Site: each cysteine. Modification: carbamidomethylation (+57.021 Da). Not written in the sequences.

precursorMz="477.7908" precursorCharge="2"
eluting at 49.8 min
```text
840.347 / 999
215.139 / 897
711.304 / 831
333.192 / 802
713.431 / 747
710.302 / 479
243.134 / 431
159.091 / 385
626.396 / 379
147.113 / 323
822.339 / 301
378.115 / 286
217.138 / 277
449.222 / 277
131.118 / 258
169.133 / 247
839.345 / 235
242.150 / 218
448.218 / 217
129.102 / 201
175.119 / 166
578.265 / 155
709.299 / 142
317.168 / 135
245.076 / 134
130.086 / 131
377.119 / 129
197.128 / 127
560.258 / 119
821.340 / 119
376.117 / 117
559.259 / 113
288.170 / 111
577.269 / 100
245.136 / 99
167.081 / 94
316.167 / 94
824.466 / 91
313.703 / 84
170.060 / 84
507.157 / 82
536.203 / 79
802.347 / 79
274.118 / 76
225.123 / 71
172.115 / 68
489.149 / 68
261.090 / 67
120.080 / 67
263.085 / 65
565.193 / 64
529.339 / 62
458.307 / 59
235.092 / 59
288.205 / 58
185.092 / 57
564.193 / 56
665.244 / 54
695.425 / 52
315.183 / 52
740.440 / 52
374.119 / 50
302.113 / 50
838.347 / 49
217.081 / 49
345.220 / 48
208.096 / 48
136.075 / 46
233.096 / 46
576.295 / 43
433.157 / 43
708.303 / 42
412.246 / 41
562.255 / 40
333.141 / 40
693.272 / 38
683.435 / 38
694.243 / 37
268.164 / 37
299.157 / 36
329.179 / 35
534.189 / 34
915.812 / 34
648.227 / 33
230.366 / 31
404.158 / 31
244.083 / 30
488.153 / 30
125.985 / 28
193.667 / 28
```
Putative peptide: LQSPALGLR
Confidence in the match: 0.99
Alternative assignments: none
Modified residues: none
Elemental formula: C42H75N13O12
Theoretical neutral mass: 953.5658 Da
Intensity explained: 16%
Backbone bonds with an ion: 7 of 8
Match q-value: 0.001
Protein: Ras GTPase-activating-like protein IQGAP1 (IQGAP1, P46940)
Taxon: Homo sapiens
Neutral mass: 953.567 Da
Identified fragments: 175.119 [y1]; 225.123 [b2-NH3]; 242.150 [b2]; 288.205 [y2]; 313.703 [y6^2]; 329.179 [b3]; 345.220 [y3]; 412.246 [y8-H2O^2]; 458.307 [y4]; 529.339 [y5]; 626.396 [y6]; 695.425 [y7-H2O]; 713.431 [y7]; 824.466 [y8-NH3]

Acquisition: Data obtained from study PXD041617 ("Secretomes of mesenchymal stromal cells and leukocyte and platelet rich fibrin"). organism=Homo sapiens. Sample details: material: L-PRF conditioned medium; extract: conditioned medium, 3 kDa ultrafiltration. The digestion used trypsin. The fragmentation method was HCD, and the measurements were made on LTQ Orbitrap Elite.